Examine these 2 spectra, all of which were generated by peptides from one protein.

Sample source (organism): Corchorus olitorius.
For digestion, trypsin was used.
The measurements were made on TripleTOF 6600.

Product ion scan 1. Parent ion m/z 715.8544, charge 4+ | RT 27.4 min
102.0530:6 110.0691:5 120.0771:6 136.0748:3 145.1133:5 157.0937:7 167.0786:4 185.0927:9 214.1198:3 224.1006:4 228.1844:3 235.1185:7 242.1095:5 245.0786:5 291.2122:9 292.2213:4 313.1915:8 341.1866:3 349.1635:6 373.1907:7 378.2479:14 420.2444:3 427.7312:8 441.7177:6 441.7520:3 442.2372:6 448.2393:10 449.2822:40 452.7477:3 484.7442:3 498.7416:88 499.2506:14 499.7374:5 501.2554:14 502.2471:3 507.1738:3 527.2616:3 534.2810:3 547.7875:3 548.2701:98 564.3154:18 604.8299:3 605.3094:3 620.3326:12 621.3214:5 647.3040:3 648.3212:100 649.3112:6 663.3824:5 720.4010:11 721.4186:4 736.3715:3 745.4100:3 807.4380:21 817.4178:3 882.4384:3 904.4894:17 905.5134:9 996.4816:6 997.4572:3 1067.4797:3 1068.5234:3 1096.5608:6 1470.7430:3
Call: [+144.1021]-NNAGFPHNVIFDEDEIPSGVDASK[+144.1021]
Estimated confidence: 99%
Competing matches: none
Fragment annotation:
648.3212	b5
548.2701	b9(2+)
498.7416	b8(2+)
449.2822	y3
807.4380	y7
564.3154	y4
904.4894	y8
501.2554	b4
378.2479	y2
499.2506	b8(2+) 13C
620.3326	a5
720.4010	y6
291.2122	y1
185.0927	PS internal
235.1185	PH internal
373.1907	b2
349.1635	PHN internal
441.7177	b7(2+)
996.4816	b8
102.0530	imm(E)
663.3824	y5
110.0691	imm(H)
242.1095	PSG internal
145.1133	cleaved tag
245.0786	DE internal
224.1006	PSG-H2O internal
167.0786	PS-H2O internal
1470.7430	b12
604.8299	b10(2+)
452.7477	y8(2+)
214.1198	NV internal
507.1738	FDED internal
341.1866	PSGV internal
882.4384	b7

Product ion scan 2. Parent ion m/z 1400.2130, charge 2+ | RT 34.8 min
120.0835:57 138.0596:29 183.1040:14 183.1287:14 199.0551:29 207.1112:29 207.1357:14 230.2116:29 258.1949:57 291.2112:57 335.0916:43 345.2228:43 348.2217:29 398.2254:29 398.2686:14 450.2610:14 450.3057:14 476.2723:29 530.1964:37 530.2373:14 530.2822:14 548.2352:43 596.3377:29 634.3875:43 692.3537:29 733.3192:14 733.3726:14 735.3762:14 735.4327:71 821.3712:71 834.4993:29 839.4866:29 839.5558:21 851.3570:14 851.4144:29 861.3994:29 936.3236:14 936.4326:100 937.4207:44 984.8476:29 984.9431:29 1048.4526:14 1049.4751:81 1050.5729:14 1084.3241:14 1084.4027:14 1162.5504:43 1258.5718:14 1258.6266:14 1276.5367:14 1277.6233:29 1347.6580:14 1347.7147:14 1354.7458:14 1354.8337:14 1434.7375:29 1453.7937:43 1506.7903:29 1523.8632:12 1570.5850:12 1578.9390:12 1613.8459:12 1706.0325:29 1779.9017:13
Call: [+144.1021]-ISMSEEDLLNAPGETYAVTLTEK[+144.1021]
Estimated confidence: 99%
Competing matches: none
Fragment annotation:
936.4326	b7
1049.4751	b8
735.4327	y5
821.3712	b6
258.1949	b1
291.2112	y1
937.4207	b7 13C
1162.5504	b9
345.2228	b2
548.2352	PGETY internal
634.3875	y4
476.2723	b3
692.3537	b5
834.4993	y6
1434.7375	y12-H2O
1506.7903	y13-NH3
1050.5729	y8-H2O
1258.6266	b10-H2O
1347.6580	b11
1523.8632	y13

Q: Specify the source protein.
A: Plastocyanin (COLO4_26078, A0A1R3HZ20).

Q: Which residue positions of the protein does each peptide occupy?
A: NNAGFPHNVIFDEDEIPSGVDASK (99-122), ISMSEEDLLNAPGETYAVTLTEK (123-145).

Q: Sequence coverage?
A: 47 of the 167 residues, or 28%.